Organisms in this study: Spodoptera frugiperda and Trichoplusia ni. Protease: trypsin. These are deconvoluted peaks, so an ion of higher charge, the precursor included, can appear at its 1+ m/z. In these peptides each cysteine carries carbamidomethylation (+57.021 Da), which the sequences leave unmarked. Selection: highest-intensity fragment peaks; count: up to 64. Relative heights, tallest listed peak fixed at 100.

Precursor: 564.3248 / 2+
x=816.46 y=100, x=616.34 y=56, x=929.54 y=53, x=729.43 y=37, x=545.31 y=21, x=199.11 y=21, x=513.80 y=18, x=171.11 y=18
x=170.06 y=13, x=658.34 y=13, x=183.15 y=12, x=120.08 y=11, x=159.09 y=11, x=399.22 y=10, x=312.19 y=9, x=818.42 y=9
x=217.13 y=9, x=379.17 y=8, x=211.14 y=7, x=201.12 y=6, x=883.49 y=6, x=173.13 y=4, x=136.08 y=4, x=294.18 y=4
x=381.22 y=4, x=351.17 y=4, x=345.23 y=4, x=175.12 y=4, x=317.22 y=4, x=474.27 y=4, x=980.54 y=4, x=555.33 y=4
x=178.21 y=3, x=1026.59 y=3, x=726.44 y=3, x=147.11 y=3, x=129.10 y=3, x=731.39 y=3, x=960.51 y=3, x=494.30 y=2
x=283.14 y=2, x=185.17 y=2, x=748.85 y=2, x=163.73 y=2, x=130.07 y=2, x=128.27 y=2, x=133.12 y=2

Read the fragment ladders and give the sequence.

Precursor: m/z 564.3248; charge: 2+; neutral mass: 1126.635 Da.

The y-ion series, read from the C-terminus, with a start of 19.018 (water plus a proton):
y1 175.12: +156.10 = R
y3 345.23: +170.11 = perhaps A + V, or G + L/I (order unknown)
y4 474.27: +129.04 = E
y5 545.31: +71.04 = A
y6 616.34: +71.03 = A
y7 729.43: +113.09 = L/I
y8 816.46: +87.03 = S
y9 929.54: +113.08 = L/I
y10 1026.59: +97.05 = P
The whole peptide (MH+) lies 101.05 above the last y ion, matching T

b series, reading in from the N-terminus, initial value a proton (1.007):
b2 199.11: +198.10 = perhaps P + T (order unknown)
b3 312.19: +113.08 = L/I
b4 399.22: +87.03 = S

That gives TPLSLAAE[170.11]R; these steps do not settle the rest. L is written for L/I.

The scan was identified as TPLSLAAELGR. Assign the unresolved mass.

170.11: LG, 170.106 by calculation
Its calculated mass is 1126.635 Da, and the precursor gives 1126.635.

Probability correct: 99%
Fragment assignments: 171.11 [a2] | 173.13 [int LS-CO] | 175.12 [y1] | 183.15 [int PL-CO] | 199.11 [b2] | 201.12 [int LS] | 211.14 [int PL] | 294.18 [b3-H2O] | 312.19 [b3] | 345.23 [y3] | 381.22 [b4-H2O] | 399.22 [b4] | 474.27 [y4] | 494.30 [b5-H2O] | 513.80 [y10++] | 545.31 [y5] | 555.33 [parent-H2O++] | 616.34 [y6] | 729.43 [y7] | 816.46 [y8] | 929.54 [y9] | 1026.59 [y10]